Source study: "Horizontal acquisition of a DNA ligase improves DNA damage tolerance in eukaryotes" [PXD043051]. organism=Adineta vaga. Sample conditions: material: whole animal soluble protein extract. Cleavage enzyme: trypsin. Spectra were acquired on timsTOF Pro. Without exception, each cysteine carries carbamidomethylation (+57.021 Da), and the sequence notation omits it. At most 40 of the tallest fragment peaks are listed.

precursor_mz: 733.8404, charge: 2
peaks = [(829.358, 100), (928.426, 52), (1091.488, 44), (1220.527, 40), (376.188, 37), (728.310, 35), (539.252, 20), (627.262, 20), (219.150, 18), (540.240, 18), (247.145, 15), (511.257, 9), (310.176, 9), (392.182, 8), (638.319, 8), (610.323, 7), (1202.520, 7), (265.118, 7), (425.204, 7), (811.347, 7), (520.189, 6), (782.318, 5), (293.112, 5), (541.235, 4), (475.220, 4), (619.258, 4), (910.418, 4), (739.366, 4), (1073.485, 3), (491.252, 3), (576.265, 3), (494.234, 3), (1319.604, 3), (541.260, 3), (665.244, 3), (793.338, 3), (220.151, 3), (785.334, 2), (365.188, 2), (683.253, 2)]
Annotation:
* 310.176 = y2+ +YK
* 425.204 = y3+ +D
* 627.262 = y5+ +SD
* 728.310 = y6+ +T
* 829.358 = y7+ +T
* 928.426 = y8+ +V
* 1091.488 = y9+ +Y
* 1220.527 = y10+ +E
* 1319.604 = y11+ +V
* 247.145 = b2+ +FV
* 376.188 = b3+ +E
* 539.252 = b4+ +Y
* 638.319 = b5+ +V
* 739.366 = b6+ +T
* 811.347 = y7-H2O+
* 910.418 = y8-H2O+
* 1073.485 = y9-H2O+
* 1202.520 = y10-H2O+
* 219.150 = a2+
* 511.257 = a4+
* 610.323 = a5+
* 265.118 = int EY-CO
* 293.112 = int EY
* 392.182 = int VEY
* 491.252 = int VEYV
* 220.151 = a2+ iso1
ID: FVEYVTTSDDYK
Assignment confidence: 99%
Lower-ranked matches: -
PTMs: none; Molecular formula: C67H95N13O24; Calculated mass: 1465.6613 Da; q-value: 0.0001; Measured neutral mass: 1465.666 Da